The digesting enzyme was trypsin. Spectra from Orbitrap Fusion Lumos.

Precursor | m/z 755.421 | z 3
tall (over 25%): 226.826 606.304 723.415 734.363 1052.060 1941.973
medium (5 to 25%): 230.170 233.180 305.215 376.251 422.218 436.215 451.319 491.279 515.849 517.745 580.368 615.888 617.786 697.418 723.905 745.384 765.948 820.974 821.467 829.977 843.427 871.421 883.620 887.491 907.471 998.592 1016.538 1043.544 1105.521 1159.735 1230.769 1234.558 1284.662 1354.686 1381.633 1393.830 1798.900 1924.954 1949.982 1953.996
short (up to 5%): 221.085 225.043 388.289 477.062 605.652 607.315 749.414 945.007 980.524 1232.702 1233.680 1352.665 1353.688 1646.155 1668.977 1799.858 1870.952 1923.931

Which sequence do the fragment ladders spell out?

Since the precursor at m/z 755.421 has charge 3+, its neutral mass is 2263.241 Da.

y series read C-terminus first; origin at water plus a proton (19.018):
y1 451.319: +432.301 = K(+304.21)
y2 883.620: +432.301 = K(+304.21)
y4 1159.735: +276.115 = a gap consistent with E + F
y5 1230.769: +71.034 = A
y6 1393.830: +163.061 = Y
Subtract the last y ion from the whole peptide (MH+): 870.42 = a gap, not read here

b ions, from the N-terminus, starting at a proton (1.007):
b1 376.251: +375.244 = A with the terminal +304.21
b2 491.279: +115.028 = D
b3 606.304: +115.025 = D
b4 734.363: +128.059 = Q
b5 871.421: +137.058 = H
b7 1105.521: +234.100 = a gap consistent with A + Y, or F + S, or H + P
b8 1234.558: +129.037 = E
b9 1381.633: +147.075 = F
Delta (MH+ - H2O - last b): 864.60 = tentatively K(+304.21) + K(+304.21)

Spectrum assigned to [+304.2071]-ADDQHYAEFK[+304.2071]K[+304.2071] (calc. 2263.242 Da).

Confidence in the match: 99%
Fragment assignments: 451.319 (y1); 883.620 (y2); 515.849 (y3(2+)); 1159.735 (y4); 580.368 (y4(2+)); 1230.769 (y5); 615.888 (y5(2+)); 1393.830 (y6); 697.418 (y6(2+)); 765.948 (y7(2+)); 829.977 (y8(2+)); 887.491 (y9(2+)); 945.007 (y10(2+)); 376.251 (b1); 491.279 (b2); 606.304 (b3); 734.363 (b4); 871.421 (b5); 436.215 (b5(2+)); 517.745 (b6(2+)); 1105.521 (b7); 1234.558 (b8); 617.786 (b8(2+)); 1381.633 (b9); 907.471 (b10(2+)); 820.974 (y8-H2O(2+)); 821.467 (y8-NH3(2+)); 843.427 (a5); 749.414 (prec-H2O(3+)); 305.215 (whole tag)